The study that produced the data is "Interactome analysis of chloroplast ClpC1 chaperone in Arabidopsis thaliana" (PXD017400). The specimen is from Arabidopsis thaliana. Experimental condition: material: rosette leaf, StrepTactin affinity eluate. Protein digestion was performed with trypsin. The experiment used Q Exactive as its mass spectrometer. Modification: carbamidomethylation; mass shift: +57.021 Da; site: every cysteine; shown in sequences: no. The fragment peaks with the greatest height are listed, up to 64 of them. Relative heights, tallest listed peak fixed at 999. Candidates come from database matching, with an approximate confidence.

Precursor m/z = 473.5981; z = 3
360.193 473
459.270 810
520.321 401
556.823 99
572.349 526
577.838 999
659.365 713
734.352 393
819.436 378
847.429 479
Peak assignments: 360.193 y3 | 459.270 y4 | 572.349 y5 | 520.321 y9^2+ | 577.838 y10^2+ | 659.365 y11^2+ | 734.352 b6 | 847.429 b7 | 819.436 a7
Likeliest peptide: TYDRPTIIVANR
Match confidence: 99%
PTMs: none; Monoisotopic mass: 1417.7678 Da; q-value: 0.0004